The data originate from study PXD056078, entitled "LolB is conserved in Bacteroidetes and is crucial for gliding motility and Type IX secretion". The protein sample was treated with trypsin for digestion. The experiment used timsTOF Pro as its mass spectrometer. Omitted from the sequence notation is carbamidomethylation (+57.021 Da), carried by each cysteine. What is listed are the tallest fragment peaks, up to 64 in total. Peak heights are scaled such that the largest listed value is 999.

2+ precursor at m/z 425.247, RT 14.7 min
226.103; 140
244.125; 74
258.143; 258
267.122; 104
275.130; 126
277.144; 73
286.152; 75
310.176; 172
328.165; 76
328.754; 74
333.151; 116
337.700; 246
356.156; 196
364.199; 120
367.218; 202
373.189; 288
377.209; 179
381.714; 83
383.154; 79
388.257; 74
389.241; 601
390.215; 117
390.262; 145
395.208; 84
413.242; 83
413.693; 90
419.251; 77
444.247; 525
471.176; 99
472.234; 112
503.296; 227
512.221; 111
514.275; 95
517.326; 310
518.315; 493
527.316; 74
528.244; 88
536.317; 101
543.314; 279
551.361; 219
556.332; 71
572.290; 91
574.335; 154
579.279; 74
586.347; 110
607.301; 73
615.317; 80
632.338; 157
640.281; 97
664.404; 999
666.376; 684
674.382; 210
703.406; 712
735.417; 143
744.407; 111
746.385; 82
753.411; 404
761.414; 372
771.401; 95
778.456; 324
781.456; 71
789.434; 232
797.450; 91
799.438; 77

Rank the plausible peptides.
ANFKIEK, highly likely

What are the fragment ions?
[(664.40, "y5"), (389.24, "y3"), (761.41, "y6-NH3"), (778.46, "y6"), (517.33, "y4"), (258.14, "y2-H2O"), (503.30, "int. NFKI"), (574.34, "b5"), (390.22, "int. NFK"), (333.15, "b3"), (556.33, "b5-H2O")]

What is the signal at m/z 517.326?
The annotation at m/z 517.326 is y4, which stands for the last 4 residues (KIEK), charge 1+.

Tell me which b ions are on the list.
b3 and b5.

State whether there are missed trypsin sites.
Missed sites: 1, after K4.